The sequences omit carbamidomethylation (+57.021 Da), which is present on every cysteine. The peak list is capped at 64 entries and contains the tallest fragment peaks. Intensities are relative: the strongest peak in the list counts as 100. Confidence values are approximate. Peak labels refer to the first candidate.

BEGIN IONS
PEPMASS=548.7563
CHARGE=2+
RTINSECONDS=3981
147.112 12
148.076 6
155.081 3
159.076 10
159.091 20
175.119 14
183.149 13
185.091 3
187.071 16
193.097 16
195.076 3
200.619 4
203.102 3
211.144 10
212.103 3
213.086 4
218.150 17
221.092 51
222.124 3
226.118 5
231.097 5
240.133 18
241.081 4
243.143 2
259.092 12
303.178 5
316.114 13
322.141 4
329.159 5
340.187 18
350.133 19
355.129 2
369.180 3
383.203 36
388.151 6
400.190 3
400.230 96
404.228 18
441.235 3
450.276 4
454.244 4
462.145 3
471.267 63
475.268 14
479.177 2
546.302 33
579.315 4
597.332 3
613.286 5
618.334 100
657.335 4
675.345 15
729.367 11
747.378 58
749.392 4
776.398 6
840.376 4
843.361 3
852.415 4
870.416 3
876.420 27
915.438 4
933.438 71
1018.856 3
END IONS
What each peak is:
mz,ion
175.119,y(1)
303.178,y(3)
400.230,y(4)
471.267,y(5)
618.334,y(6)
747.378,y(7)
876.420,y(8)
933.438,y(9)
221.092,b(2)
350.133,b(3)
479.177,b(4)
383.203,y(4)-NH3
454.244,y(5)-NH3
729.367,y(7)-H2O
915.438,y(9)-H2O
193.097,a(2)
322.141,a(3)
155.081,int(PG)
159.076,int(GE-CO)
187.071,int(GE)
226.118,int(APG)
231.097,int(EE-CO)
241.081,int(EE-H2O)
259.092,int(EE)
316.114,int(GEE)
Leading candidate: YGEEFAPGAR (near certain)
Mods: none
Monoisotopic mass: 1095.4985 Da
Mass error: -0.4 ppm
Explained intensity: 69%
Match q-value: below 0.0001
Protein match: Porin domain-containing protein (Bd1015, Q6MP51)
Position in protein: 332-341
Stretches of unproven order: G8-A9
Probable co-eluting peptide: EKPLETGDTEAAWAK, charge 3, m/z 549.27; its peaks: y(1) 147.112, y(2) 218.150, y(3) 404.228, y(4) 475.268, y(5) 546.302, y(6) 675.345, y(7) 776.398, b(8) 870.416

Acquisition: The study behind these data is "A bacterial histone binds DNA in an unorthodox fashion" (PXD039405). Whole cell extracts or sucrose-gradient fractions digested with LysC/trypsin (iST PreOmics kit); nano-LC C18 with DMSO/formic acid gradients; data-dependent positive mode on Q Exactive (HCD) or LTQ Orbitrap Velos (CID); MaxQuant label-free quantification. Experimental condition: organism: Bdellovibrio bacteriovorus; material: cells; extract: whole cell extract; method: Q Exactive, HCD, 120 min gradient. Cleaved with trypsin. Fragmentation type: HCD.